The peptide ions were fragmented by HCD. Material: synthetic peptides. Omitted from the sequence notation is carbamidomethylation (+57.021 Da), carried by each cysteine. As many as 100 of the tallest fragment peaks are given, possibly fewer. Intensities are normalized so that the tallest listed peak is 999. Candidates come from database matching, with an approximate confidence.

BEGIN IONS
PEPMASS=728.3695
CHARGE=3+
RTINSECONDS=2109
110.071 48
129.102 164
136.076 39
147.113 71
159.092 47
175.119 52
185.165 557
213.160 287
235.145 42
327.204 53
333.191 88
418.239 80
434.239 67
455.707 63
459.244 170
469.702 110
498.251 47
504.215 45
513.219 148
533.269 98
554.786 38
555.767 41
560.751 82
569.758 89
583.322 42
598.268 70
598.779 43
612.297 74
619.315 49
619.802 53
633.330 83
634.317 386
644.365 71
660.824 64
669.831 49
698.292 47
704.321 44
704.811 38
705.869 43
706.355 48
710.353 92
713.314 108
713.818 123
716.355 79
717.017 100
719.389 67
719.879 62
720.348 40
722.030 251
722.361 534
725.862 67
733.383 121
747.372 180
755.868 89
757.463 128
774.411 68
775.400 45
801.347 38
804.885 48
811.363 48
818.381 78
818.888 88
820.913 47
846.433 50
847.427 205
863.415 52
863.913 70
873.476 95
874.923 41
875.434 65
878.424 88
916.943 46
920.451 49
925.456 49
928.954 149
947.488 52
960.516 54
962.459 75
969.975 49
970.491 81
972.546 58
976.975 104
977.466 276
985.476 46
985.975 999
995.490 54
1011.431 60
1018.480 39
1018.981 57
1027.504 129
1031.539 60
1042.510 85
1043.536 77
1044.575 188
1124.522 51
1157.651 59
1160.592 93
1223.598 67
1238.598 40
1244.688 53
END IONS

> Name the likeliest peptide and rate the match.
VINTDTEHIEALNVTDAATR
P(correct): 99%

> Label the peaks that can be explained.
H immonium	110.07
y1	175.12
a2	185.17
b2	213.16
b3	327.20
y4	418.24
y5	533.27
b11²⁺	612.30
y6	634.32
y13²⁺	705.87
y7-NH3	716.36
prec-H2O³⁺	722.36
b13²⁺	725.86
y7	733.38
b14²⁺	775.40
y15²⁺	820.91
y8	847.43
b16-NH3²⁺	874.92
y16²⁺	878.42
y17-NH3²⁺	920.45
y17²⁺	928.95
y9	960.52
y18-H2O²⁺	976.98
y18-NH3²⁺	977.47
y18²⁺	985.98
y10	1031.54
y19²⁺	1042.51
y11	1160.59
b11	1223.60

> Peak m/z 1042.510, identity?
m/z 1042.510 = y19²⁺; the last 19 residues (INTDTEHIEALNVTDAATR), charge 2+.